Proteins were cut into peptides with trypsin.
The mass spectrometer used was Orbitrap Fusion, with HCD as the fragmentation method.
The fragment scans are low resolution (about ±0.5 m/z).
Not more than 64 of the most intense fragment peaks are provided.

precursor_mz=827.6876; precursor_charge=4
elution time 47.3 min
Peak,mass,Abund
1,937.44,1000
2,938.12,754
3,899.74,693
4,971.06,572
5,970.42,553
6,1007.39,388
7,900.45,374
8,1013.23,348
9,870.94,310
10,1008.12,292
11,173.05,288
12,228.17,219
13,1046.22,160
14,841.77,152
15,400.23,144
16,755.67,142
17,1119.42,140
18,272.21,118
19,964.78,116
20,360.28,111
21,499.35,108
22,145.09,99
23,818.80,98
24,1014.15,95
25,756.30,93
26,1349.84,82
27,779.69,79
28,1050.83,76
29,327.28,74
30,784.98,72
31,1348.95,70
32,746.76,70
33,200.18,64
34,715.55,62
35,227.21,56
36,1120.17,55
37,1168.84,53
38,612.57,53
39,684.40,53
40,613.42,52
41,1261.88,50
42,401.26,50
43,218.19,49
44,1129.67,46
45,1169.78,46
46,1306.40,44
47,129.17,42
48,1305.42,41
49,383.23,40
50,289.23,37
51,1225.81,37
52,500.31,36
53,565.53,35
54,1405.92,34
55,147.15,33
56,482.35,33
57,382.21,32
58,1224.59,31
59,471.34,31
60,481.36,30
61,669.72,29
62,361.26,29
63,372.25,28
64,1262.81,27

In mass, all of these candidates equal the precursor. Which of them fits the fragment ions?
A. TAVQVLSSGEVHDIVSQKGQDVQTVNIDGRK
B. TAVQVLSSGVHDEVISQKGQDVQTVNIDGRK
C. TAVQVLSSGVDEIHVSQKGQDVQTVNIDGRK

Candidate A, TAVQVLSSGEVHDIVSQKGQDVQTVNIDGRK. How many b and y ions does each candidate match? 26 for A, 22 for B and 22 for C.

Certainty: very high, 99%
Marked peaks:
ion	m/z
y1-H2O	129.17
a2	145.09
y1	147.15
b2	173.05
b3	272.21
y3	360.28
y3 iso1	361.26
a4	372.25
b4-H2O	382.21
b4-NH3	383.23
b4	400.23
a5	471.34
b5-H2O	481.36
b5-NH3	482.35
b5	499.35
b5 iso1	500.31
y10++	565.53
y6-H2O	684.40
y13++	715.55
y23+++	841.77
y24+++	870.94
y25+++	899.74
y26+++	937.44
y27+++	970.42
y28+++	1013.23
y29+++	1046.22
y19++	1050.83
y20++	1119.42
y10	1129.67
y21++	1168.84
y23++	1261.88
y24++	1305.42
y25++	1348.95